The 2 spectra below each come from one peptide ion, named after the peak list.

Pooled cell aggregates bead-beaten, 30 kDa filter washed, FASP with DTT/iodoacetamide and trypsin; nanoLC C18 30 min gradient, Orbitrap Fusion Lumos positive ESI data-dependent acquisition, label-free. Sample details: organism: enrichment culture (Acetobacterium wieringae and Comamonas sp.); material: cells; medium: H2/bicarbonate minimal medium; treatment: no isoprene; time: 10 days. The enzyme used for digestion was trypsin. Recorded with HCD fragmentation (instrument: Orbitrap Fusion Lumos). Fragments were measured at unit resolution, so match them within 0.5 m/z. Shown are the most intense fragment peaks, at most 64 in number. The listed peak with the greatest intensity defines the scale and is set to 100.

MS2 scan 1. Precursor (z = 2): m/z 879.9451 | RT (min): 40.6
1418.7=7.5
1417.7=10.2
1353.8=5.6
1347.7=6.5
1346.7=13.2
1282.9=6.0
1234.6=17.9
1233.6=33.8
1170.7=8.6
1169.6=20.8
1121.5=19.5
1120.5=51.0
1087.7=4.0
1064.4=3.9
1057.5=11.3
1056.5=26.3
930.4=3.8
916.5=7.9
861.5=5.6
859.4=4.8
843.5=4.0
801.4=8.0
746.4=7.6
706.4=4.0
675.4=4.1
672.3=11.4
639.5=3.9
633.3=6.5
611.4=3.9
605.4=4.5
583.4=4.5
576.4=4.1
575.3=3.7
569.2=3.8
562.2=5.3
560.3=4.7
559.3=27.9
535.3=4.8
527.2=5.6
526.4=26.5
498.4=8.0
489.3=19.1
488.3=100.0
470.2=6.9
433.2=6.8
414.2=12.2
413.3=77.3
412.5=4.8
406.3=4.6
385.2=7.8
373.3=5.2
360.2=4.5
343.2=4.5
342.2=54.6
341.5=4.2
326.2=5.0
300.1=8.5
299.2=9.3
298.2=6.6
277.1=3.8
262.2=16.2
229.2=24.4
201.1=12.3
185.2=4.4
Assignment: DIIAILGM(+15.99)DELAPEDK, 0.99
Bond coverage: 11 of 15
Explained peaks: 201.1 is a2; 229.2 is b2; 262.2 is y2; 342.2 is b3; 373.3 is y3-H2O; 385.2 is a4; 413.3 is b4; 414.2 is b4 iso1; 470.2 is y4-H2O; 488.3 is y4; 489.3 is y4 iso1; 498.4 is a5; 526.4 is b5; 559.3 is y5; 560.3 is y5 iso1; 611.4 is a6; 639.5 is b6; 672.3 is y6; 801.4 is y7; 843.5 is b8; 916.5 is y8; 1087.7 is b10; 1120.5 is y10; 1121.5 is y10 iso1; 1233.6 is y11; 1234.6 is y11 iso1; 1346.7 is y12; 1347.7 is y12 iso1; 1417.7 is y13; 1418.7 is y13 iso1

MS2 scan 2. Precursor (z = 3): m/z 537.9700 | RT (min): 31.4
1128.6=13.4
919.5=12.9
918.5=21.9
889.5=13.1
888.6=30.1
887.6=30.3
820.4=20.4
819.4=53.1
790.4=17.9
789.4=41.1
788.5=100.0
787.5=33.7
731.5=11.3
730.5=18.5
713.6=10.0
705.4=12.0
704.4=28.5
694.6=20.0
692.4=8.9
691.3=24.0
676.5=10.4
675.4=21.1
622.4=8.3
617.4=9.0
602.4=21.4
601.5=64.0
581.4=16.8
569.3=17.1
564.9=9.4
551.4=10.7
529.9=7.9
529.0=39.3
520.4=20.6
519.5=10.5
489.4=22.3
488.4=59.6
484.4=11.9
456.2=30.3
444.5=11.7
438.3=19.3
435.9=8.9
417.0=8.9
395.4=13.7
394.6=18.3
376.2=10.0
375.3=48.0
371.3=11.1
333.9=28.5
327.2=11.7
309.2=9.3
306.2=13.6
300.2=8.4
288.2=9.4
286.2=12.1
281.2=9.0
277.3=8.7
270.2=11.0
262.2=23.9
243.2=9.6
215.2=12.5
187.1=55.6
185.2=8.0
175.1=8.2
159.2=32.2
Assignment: IEKLPIVDSENNLK, 0.99
Bond coverage: 9 of 13
Explained peaks: 215.2 is a2; 243.2 is b2; 309.2 is y5++; 371.3 is b3; 484.4 is b4; 488.4 is y4; 489.4 is y4 iso1; 564.9 is y10++; 581.4 is b5; 617.4 is y5; 694.6 is b6; 704.4 is y6; 705.4 is y6 iso1; 819.4 is y7; 820.4 is y7 iso1; 918.5 is y8; 919.5 is y8 iso1; 1128.6 is y10